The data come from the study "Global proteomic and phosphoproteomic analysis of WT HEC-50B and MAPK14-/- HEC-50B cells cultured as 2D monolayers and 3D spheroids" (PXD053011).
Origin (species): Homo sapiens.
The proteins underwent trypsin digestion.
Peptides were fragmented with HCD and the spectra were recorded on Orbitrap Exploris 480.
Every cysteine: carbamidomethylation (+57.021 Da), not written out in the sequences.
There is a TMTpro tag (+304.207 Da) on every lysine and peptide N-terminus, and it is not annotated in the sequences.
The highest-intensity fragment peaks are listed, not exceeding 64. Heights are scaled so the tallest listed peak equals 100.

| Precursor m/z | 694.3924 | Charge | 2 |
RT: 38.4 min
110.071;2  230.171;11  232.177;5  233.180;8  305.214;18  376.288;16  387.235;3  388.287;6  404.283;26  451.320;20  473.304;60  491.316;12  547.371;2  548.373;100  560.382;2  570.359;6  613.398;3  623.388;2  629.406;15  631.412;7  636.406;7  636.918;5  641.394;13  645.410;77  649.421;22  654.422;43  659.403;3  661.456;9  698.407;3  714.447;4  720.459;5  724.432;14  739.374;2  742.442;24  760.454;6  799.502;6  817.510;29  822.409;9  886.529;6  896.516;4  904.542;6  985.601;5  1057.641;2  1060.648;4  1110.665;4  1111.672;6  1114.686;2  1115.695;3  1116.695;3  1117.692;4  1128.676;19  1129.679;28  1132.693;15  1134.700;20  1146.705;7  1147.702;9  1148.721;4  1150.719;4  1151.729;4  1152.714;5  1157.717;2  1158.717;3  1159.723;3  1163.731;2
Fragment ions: 451.320 is y1 +K; 548.373 is y2 +P; 649.421 is y3 +T; 720.459 is y4 +A; 817.510 is y5 +P; 404.283 is b1 +V; 739.374 is b4 +S(+79.97)PA; 631.412 is y3-H2O; 799.502 is y5-H2O; 886.529 is y6-H3PO4; 473.304 is b2-H3PO4; 570.359 is b3-H3PO4; 641.394 is b4-H3PO4; 742.442 is b5-H3PO4; 822.409 is b5-H2O; 376.288 is a1; 645.410 is prec-H3PO4^2+; 305.214 is cleaved tag
Best hit: VS(+79.97)PATPK (prob. 0.90)
Molecular formula: C47[13C]14H105N10[15N]4O19P
Share of listed intensity explained: 57%
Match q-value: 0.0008